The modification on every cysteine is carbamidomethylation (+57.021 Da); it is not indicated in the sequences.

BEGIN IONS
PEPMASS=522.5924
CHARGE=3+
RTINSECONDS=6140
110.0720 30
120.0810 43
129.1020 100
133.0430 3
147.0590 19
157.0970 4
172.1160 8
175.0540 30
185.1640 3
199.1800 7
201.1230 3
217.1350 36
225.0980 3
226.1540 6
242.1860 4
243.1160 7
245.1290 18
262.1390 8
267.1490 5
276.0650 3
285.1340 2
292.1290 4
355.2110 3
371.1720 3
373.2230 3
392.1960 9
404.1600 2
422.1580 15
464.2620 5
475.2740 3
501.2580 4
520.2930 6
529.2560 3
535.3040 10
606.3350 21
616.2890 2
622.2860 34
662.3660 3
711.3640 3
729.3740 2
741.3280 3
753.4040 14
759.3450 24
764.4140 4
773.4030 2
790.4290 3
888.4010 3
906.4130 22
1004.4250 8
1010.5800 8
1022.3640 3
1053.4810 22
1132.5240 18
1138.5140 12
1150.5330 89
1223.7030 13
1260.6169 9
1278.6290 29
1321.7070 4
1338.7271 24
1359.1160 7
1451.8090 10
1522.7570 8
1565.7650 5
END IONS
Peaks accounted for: y2 at 262.1390, y5 at 622.2860, y6 at 759.3450, y7 at 906.4130, y8 at 1053.4810, y9 at 1150.5330, y10 at 1278.6290, b1 at 175.0540, y1-H2O at 129.1020, y3-H2O at 404.1600, y6-H2O at 741.3280, y6-H2O++ at 371.1720, y7-H2O at 888.4010, y9-H2O at 1132.5240, y10-H2O at 1260.6169, a1 at 147.0590, precursor at 1565.7650, int. SL at 201.1230, int. PF-CO at 217.1350, int. HS at 225.0980, int. KP at 226.1540, int. IK at 242.1860, int. PF at 245.1290, int. CD at 276.0650, int. FH at 285.1340, int. KPF at 373.2230, int. PFF at 392.1960, int. KPFF at 520.2930, int. PFFH at 529.2560, int. PFFHS at 616.2890, int. PFFHSL at 729.3740, Imm-H at 110.0720, Imm-F at 120.0810, Imm-C(cam) at 133.0430
Best match: (+43.01)-MIKPFFHSLCDK (fairly confident, 90%)
Theoretical neutral mass: 1564.7530 Da; Precursor neutral mass: 1564.755 Da; Order not fixed by the main ion series: S8-C10, D11-K12

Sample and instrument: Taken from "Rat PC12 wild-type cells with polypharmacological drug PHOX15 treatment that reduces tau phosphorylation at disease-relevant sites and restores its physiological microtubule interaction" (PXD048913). Sample from Rattus norvegicus. Enzymatic digestion was performed using trypsin. Spectra were acquired on Q Exactive.